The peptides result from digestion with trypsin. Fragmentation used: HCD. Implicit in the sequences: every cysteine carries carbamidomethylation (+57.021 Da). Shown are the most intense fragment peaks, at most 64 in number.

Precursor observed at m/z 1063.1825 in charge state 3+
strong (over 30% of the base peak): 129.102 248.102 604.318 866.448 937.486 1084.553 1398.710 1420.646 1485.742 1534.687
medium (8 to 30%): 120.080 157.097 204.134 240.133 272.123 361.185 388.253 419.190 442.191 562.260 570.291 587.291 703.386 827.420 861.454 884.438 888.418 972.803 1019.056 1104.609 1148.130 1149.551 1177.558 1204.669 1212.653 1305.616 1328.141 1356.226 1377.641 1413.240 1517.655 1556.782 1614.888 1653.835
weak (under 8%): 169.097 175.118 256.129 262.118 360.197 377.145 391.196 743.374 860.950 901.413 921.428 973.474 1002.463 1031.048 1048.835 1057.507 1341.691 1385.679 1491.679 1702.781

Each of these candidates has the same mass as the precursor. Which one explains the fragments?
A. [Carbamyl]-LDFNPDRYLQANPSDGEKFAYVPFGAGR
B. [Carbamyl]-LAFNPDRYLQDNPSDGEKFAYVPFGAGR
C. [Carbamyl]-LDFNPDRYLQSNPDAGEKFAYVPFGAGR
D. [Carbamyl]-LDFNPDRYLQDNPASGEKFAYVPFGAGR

D

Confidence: very high
Fragment assignments: 120.080: F immonium, 129.102: a1+, 157.097: b1+, 169.097: PA internal, 175.118: y1+, 256.129: PAS internal, 262.118: FN internal, 272.123: b2+, 360.197: y4+, 377.145: DFN internal, 391.196: a3+, 419.190: b3+, 442.191: PASGE internal, 587.291: y6-NH3+, 604.318: y6+, 703.386: y7+, 743.374: y14++, 827.420: y16++, 866.448: y8+, 884.438: y17++, 901.413: b7+, 937.486: y9+, 972.803: y26+++, 1057.507: p-NH3+++, 1084.553: y10+, 1177.558: b9+, 1212.653: y11+, 1305.616: b10+, 1328.141: y24++, 1341.691: y12+, 1398.710: y13+, 1420.646: b11+, 1485.742: y14+, 1517.655: b12-NH3+, 1534.687: b12+, 1556.782: y15+, 1653.835: y16+, 1702.781: b14+